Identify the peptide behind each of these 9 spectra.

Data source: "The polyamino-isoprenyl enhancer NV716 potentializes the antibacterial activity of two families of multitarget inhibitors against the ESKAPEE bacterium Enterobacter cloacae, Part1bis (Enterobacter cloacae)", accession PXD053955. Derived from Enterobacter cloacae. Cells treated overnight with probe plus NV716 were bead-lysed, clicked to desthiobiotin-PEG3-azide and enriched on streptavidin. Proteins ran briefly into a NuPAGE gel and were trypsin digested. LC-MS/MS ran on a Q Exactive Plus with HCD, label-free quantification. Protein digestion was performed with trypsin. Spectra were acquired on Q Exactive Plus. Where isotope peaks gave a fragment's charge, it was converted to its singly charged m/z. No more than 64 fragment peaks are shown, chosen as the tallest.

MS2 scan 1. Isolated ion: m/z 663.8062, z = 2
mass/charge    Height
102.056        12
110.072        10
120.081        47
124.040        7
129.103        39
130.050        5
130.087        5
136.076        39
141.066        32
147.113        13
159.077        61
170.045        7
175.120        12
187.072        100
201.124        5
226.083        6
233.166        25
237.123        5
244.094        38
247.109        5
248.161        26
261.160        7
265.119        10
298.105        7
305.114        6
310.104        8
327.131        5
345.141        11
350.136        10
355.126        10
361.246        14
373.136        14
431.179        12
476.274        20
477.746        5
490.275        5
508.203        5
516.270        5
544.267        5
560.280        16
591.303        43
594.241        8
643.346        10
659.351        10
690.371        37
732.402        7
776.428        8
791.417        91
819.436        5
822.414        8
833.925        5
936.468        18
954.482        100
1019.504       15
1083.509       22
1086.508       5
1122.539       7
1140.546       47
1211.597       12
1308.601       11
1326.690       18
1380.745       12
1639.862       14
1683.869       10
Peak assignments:
147.113 y1 +K
248.161 y2 +T
361.246 y3 +I
476.274 y4 +D
591.303 y5 +D
690.371 y6 +V
791.417 y7 +T
954.482 y8 +Y
477.746 y8++
1140.546 y10 +GE
187.072 b2 +GE
244.094 b3 +G
373.136 b4 +E
129.103 y1-H2O
130.087 y1-NH3
936.468 y8-H2O
1122.539 y10-H2O
226.083 b3-H2O
355.126 b4-H2O
159.077 a2
345.141 a4
201.124 internal TV
237.123 internal YT-CO
247.109 internal YT-H2O
265.119 internal YT
350.136 internal GEY
431.179 internal TVDD
102.056 immonium E
136.076 immonium Y
Sequence: GEGEYTVDDITK
Match confidence: very strong, 99%
Modifications: none
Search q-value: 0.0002

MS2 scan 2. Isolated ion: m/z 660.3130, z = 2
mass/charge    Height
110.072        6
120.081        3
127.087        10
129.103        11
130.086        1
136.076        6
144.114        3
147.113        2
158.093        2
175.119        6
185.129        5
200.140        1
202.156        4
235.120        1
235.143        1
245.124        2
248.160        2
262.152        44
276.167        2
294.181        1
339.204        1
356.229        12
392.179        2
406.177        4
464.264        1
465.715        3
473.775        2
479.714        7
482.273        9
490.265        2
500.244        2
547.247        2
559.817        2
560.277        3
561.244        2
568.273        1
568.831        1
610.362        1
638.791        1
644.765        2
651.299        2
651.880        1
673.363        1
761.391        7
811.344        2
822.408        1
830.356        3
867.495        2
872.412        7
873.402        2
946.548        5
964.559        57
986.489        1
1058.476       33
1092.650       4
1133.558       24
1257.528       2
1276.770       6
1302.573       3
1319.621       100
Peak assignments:
175.119 y1 +R
262.152 y2 +S
490.265 y4 +LD
761.391 y6 +RD
1133.558 y10
1058.476 b10
158.093 y1-NH3
245.124 y2-NH3
1319.621 precursor
500.244 internal LDRD
Sequence: ADGSLDRDLDSR
Match confidence: strong, 90%
Modifications: none
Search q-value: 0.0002

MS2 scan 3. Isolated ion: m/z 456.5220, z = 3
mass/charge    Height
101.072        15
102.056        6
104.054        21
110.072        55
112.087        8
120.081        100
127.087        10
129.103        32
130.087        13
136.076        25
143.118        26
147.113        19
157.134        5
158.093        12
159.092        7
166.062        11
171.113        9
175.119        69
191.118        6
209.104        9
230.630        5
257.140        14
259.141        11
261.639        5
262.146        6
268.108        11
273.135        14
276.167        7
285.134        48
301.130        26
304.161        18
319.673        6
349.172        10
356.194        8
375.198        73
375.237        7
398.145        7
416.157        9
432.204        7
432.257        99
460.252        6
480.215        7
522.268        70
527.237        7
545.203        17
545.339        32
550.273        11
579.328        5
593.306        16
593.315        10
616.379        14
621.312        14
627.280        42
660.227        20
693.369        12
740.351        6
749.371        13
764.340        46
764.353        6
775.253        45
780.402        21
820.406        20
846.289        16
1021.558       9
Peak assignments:
175.119 y1 +R
304.161 y2 +E
375.198 y3 +A
522.268 y4 +F
261.639 y4++
593.306 y5 +A
301.130 b2 +HY
416.157 b3 +D
545.203 b4 +E
660.227 b5 +D
775.253 b6 +D
846.289 b7 +A
158.093 y1-NH3
398.145 b3-H2O
273.135 a2
102.056 immonium E
110.072 immonium H
112.087 immonium R-NH3
120.081 immonium F
136.076 immonium Y
Sequence: HYDEDDAFAER
Match confidence: very strong, 99%
Modifications: none
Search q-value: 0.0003
Source protein: Arginine--tRNA ligase (argS, A0A7H8UFN4)

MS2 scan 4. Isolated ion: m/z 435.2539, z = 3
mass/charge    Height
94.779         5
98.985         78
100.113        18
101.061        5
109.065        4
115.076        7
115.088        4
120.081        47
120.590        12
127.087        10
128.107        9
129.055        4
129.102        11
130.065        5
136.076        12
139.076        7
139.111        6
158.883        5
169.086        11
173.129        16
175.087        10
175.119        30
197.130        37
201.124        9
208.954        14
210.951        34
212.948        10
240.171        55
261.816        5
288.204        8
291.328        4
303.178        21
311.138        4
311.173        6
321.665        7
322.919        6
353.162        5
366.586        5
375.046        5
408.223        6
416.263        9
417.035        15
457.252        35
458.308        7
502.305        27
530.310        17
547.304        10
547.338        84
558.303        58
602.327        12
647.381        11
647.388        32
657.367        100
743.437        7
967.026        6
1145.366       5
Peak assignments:
175.119 y1 +R
303.178 y2 +Q
457.252 y4 +GP
657.367 y6 +LS
647.388 b5
127.087 b2-NH3++
136.076 immonium Y
Sequence: RLIYTLSGPQR
Match confidence: strong, 90%
Modifications: none
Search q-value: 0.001

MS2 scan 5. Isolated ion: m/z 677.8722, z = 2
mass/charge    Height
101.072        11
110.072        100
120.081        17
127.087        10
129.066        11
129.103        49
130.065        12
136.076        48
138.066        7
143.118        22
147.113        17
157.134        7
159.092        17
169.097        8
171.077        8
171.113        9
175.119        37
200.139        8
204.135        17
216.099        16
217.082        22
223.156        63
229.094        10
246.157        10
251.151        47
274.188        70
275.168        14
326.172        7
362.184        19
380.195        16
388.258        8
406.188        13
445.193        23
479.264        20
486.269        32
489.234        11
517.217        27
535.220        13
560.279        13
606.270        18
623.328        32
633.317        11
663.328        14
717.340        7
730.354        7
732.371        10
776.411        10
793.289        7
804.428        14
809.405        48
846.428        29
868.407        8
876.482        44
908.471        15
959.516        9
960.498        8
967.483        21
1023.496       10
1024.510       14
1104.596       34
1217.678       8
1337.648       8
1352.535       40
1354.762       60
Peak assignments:
147.113 y1 +K
204.135 y2 +G
275.168 y3 +A
388.258 y4 +I
876.482 y8
1104.596 y10 +EV
1217.678 y11 +I
251.151 b2 +HI
380.195 b3 +E
479.264 b4 +V
804.428 b7 +PVE
967.483 b8 +Y
129.103 y1-H2O
663.328 y6-NH3
362.184 b3-H2O
223.156 a2
326.172 internal EVP
489.234 internal PVEY
110.072 immonium H
136.076 immonium Y
Sequence: HIEVPVEYIAGK
Match confidence: very strong, 99%
Modifications: none
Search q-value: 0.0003

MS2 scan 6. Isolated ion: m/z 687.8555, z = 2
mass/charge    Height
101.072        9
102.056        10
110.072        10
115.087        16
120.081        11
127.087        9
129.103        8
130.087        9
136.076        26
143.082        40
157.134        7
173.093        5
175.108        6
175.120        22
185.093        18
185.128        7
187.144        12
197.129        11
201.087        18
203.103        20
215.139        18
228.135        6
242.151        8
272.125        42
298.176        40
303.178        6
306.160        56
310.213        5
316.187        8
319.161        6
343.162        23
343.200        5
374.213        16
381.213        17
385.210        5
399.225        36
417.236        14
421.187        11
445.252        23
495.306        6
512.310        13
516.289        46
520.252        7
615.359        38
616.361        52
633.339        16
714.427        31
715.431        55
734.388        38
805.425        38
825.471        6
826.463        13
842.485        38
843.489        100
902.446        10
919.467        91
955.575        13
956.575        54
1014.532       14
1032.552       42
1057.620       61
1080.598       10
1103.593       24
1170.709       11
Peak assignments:
175.120 y1 +R
306.160 y2 +M
421.187 y3 +D
520.252 y4 +V
633.339 y5 +L
734.388 y6 +T
805.425 y7 +A
919.467 y8 +N
1032.552 y9 +L
1103.593 y10 +A
143.082 b2 +AA
272.125 b3 +E
343.162 b4 +A
902.446 y8-NH3
1014.532 y9-H2O
115.087 a2
385.210 internal AEAL
102.056 immonium E
Sequence: AAEALNATLVDMR
Match confidence: very strong, 99%
Modifications: none
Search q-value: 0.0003

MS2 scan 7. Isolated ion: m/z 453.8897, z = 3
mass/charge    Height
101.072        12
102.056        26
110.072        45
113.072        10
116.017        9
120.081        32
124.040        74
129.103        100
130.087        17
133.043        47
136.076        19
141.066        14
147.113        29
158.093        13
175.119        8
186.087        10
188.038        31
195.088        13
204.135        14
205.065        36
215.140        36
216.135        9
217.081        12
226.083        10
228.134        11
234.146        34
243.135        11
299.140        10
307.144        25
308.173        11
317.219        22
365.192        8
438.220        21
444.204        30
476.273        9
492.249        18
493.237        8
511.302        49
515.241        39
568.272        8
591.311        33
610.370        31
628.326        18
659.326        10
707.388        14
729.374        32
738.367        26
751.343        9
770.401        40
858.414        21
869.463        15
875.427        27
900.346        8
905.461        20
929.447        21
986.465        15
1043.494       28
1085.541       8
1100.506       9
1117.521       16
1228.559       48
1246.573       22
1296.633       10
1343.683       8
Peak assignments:
147.113 y1 +K
234.146 y2 +S
476.273 y4 +EI
738.367 y6 +FD
875.427 y7 +H
438.220 y7++
1117.521 y9 +NQ
1246.573 y10 +E
243.135 b2 +LE
129.103 y1-H2O
130.087 y1-NH3
216.135 y2-H2O
986.465 y8-NH3
493.237 y8-H2O++
1100.506 y9-NH3
1228.559 y10-H2O
215.140 a2
101.072 immonium Q
102.056 immonium E
110.072 immonium H
120.081 immonium F
Sequence: LENQHFDEISK
Match confidence: very strong, 99%
Modifications: none
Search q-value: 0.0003

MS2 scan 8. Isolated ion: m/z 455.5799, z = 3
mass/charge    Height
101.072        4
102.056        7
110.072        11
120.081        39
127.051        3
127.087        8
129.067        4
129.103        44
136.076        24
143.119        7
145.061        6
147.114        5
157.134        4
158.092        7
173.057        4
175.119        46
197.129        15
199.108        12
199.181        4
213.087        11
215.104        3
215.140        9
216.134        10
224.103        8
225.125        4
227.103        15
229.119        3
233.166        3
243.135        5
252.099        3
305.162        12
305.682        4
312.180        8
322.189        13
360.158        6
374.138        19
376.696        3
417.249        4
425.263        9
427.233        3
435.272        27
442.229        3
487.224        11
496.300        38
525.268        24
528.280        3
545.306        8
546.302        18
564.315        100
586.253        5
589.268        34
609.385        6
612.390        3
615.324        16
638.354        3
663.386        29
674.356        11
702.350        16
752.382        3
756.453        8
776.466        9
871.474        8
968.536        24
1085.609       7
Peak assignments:
175.119 y1 +R
322.189 y2 +F
435.272 y3 +L
564.315 y4 +E
663.386 y5 +V
776.466 y6 +L
216.134 b2 +SK
442.229 b4 +PE
589.268 b5 +M[Oxidation]
702.350 b6 +L
158.092 y1-NH3
305.162 y2-NH3
546.302 y4-H2O
1085.609 y9-CH4SO
199.108 b2-NH3
525.268 b5-CH4SO
638.354 b6-CH4SO
674.356 a6
215.140 internal EL-CO
225.125 internal EL-H2O
227.103 internal PE
229.119 internal VE
243.135 internal EL
374.138 internal PEM[Oxidation]
487.224 internal PEM[Oxidation]L
102.056 immonium E
120.081 immonium F
Sequence: SKPEM[Oxidation]LVELFR
Match confidence: very strong, 98%
Modifications: oxidation on M5
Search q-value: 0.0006

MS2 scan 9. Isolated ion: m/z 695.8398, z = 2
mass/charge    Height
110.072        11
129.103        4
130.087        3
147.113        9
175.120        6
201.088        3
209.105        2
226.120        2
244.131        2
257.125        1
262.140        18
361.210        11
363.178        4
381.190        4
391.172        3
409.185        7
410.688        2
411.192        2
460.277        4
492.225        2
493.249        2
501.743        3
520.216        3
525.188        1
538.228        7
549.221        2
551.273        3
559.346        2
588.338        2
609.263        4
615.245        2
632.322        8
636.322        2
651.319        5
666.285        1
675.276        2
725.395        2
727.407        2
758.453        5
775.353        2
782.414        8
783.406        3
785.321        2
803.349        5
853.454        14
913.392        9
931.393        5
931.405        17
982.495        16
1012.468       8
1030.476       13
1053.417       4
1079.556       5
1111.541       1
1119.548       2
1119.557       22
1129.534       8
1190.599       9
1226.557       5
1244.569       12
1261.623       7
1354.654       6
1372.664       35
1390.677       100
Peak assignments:
147.113 y1 +K
262.140 y2 +D
361.210 y3 +V
460.277 y4 +V
588.338 y5 +Q
725.395 y6 +H
782.414 y7 +G
853.454 y8 +A
982.495 y9 +E
1119.557 y10 +H
1190.599 y11 +A
1261.623 y12 +A
201.088 b2 +EA
409.185 b4 +AH
538.228 b5 +E
609.263 b6 +A
666.285 b7 +G
803.349 b8 +H
931.405 b9 +Q
1030.476 b10 +V
1129.534 b11 +V
1244.569 b12 +D
129.103 y1-H2O
130.087 y1-NH3
551.273 y10-H2O++
391.172 b4-H2O
520.216 b5-H2O
913.392 b9-H2O
1012.468 b10-H2O
1111.541 b11-H2O
1226.557 b12-H2O
244.131 a3
381.190 a4
775.353 a8
1390.677 precursor
209.105 internal AH
110.072 immonium H
Sequence: EAAHEAGHQVVDK
Match confidence: very strong, 99%
Modifications: none
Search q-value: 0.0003
Source protein: Molybdenum cofactor biosynthesis protein B (moaB, A0A7H8UJ15)